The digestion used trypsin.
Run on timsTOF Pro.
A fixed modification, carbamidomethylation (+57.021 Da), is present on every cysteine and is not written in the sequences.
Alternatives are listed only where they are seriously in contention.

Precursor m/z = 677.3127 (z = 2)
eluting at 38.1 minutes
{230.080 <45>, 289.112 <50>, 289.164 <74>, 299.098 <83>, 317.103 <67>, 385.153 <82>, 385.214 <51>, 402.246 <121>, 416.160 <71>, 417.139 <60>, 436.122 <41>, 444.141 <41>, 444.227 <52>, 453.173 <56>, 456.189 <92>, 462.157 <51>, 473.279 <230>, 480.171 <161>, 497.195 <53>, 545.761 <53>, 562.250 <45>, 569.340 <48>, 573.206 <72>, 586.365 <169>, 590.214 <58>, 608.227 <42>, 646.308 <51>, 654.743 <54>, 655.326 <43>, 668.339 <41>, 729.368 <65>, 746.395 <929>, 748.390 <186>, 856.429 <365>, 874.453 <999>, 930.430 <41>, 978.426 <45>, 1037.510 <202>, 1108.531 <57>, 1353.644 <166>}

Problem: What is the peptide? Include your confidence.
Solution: DGGSYQCLAINR - near certain

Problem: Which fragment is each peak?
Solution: 230.080 b3; 289.164 y2; 299.098 b4-H2O; 385.214 y3-NH3; 402.246 y3; 462.157 b5-H2O; 473.279 y4; 480.171 b5; 569.340 y5-NH3; 586.365 y5; 590.214 b6-H2O; 608.227 b6; 729.368 y6-NH3; 746.395 y6; 874.453 y7; 1037.510 y8

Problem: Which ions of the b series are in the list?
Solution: b3, b5 and b6.

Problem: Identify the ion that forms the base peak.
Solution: m/z 874.453 corresponds to y7, i.e. the last 7 residues (QCLAINR), charge 1+.

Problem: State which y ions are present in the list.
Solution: y2, y3, y4, y5, y6, y7 and y8.

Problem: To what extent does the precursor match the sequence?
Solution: Expected m/z 677.3144; deviation -2.5 ppm.